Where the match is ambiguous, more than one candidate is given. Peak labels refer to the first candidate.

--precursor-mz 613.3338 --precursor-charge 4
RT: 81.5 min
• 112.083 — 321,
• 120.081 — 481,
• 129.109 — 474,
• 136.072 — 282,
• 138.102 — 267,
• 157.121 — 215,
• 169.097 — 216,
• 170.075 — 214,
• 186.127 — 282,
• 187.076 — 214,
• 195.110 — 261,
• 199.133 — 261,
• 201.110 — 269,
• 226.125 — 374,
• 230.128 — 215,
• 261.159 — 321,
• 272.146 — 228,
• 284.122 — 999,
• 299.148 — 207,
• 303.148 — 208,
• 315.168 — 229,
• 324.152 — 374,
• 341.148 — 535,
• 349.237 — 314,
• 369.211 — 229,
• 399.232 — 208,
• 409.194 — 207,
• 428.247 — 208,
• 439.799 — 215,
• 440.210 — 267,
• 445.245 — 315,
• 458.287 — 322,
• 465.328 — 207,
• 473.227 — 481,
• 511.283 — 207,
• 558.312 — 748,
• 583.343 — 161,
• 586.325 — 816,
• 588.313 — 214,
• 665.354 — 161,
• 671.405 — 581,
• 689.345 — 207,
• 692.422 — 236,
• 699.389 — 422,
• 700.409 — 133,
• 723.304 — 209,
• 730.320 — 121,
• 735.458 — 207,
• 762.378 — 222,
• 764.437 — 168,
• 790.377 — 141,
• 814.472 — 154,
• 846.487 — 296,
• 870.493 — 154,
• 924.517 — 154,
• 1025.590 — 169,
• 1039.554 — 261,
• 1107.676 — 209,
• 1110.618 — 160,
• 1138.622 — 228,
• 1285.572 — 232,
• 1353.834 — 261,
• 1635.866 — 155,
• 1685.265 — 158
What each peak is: b5 (473.227); b6 (586.325); b7 (699.389); b9 (924.517); b10 (1039.554); b11 (1138.622); a7 (671.405); a11 (1110.618)
Candidate: RGGMAILPQDVPADIAAETIANVK
Confidence: uncertain

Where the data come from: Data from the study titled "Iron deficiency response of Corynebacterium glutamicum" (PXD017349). The sample was obtained from Corynebacterium glutamicum ATCC 13032. Recorded for this sample: strain: ATCC 13032; genotype: wild type; material: cells; medium: glucose minimal medium; time: late exponential phase; treatment: regular iron; dose: 36 µM iron. The peptides result from digestion with trypsin. These spectra were measured on TripleTOF 6600.